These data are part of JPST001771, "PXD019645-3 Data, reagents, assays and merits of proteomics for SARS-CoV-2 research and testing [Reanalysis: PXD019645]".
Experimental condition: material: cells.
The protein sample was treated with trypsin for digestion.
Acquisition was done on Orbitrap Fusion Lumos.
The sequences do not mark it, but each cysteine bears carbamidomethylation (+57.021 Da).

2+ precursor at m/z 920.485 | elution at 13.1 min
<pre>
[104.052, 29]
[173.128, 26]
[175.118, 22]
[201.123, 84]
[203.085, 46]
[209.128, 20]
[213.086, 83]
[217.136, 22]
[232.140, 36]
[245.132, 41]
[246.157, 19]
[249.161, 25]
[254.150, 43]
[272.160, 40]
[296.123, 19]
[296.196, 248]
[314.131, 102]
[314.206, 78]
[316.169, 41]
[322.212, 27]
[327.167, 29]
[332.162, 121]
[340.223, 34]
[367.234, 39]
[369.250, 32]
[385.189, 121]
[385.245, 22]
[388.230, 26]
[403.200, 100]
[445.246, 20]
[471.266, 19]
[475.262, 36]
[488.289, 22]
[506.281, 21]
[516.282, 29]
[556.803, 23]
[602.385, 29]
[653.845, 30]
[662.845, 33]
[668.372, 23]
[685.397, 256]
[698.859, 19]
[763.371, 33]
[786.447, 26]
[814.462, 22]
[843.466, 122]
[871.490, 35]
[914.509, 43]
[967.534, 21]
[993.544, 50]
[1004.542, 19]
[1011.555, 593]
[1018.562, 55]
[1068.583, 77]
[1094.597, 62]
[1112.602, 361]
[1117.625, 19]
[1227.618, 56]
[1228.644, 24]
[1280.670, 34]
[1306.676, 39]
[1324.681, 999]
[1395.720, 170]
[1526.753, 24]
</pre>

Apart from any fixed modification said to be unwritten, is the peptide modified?
None to report.

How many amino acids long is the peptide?
Its length is 19 residues.

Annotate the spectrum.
[(175.118, "y1"), (232.140, "y2"), (388.230, "y4"), (475.262, "y5"), (685.397, "y7"), (786.447, "y8"), (843.466, "y9"), (914.509, "y10"), (1011.555, "y11"), (506.281, "y11++"), (1112.602, "y12"), (556.803, "y12++"), (1227.618, "y13"), (1324.681, "y14"), (662.845, "y14++"), (1395.720, "y15"), (1526.753, "y16"), (201.123, "b2"), (314.206, "b3"), (445.246, "b4"), (516.282, "b5"), (668.372, "y7-NH3"), (993.544, "y11-H2O"), (1094.597, "y12-H2O"), (1306.676, "y14-H2O"), (653.845, "y14-H2O++"), (296.196, "b3-H2O"), (173.128, "a2"), (488.289, "a5"), (203.085, "int. MA"), (213.086, "int. PD"), (217.136, "int. LM-CO"), (245.132, "int. LM"), (296.123, "int. PDT-H2O"), (314.131, "int. PDT"), (316.169, "int. LMA"), (327.167, "int. TPAG"), (332.162, "int. SLM"), (403.200, "int. SLMA"), (104.052, "imm M")]

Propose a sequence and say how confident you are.
LSLMAPDTPAGTPLSGVGR
Certainty: confident, 99%